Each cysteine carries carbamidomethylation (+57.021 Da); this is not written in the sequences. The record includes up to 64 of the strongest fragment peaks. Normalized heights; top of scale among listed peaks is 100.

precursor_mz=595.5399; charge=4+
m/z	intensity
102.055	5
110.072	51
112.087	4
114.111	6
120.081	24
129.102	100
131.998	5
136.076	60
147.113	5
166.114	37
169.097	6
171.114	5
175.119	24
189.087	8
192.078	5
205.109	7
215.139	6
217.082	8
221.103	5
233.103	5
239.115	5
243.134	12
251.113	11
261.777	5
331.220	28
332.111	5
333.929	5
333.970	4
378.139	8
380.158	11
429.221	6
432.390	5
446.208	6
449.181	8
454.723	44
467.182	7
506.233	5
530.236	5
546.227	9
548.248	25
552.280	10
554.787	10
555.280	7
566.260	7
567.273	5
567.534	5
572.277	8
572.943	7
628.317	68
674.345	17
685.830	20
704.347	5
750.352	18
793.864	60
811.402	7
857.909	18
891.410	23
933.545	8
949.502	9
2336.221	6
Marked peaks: {"y1 +R": 175.119, "y2 +R": 331.220, "y2++": 166.114, "y6": 811.402, "y7++ +P": 454.723, "y9++ +SL": 554.787, "y10++ +F": 628.317, "y11++ +D": 685.830, "y12++ +E": 750.352, "y13++ +S": 793.864, "y14++ +K": 857.909, "y14+++": 572.277, "b2 +(ac)-AH": 251.113, "b3 +E": 380.158, "b4 +S": 467.182, "b5 +V": 566.260, "y3-NH3": 429.221, "y7-NH3": 891.410, "y7-NH3++": 446.208, "b2-H2O": 233.103, "b4-H2O": 449.181, "b5-H2O": 548.248, "int(PA)": 169.097, "int(ES-CO)": 189.087, "int(ES)": 217.082, "int(SED)": 332.111, "immonium E": 102.055, "immonium H": 110.072, "immonium R-NH3": 112.087, "immonium F": 120.081, "immonium Y": 136.076}
Candidate peptides:
#1 (ac)-AHESVVKSEDFSLPAYMDRR: 90%
Modifications: acetylation on the N-terminus | Precursor mass error: -0.8 ppm | Explained intensity: 69% | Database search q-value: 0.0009 | Neutral mass: 2378.130 Da

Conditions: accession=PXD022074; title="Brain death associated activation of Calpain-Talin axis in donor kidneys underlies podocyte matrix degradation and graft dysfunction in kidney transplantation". Taxonomy: Homo sapiens. The sample: run type: fraction series; material: kidney cortex biopsy, pooled; fraction: gel slice 22. Peptides were generated by digestion with trypsin. Instrument of acquisition: Q Exactive HF.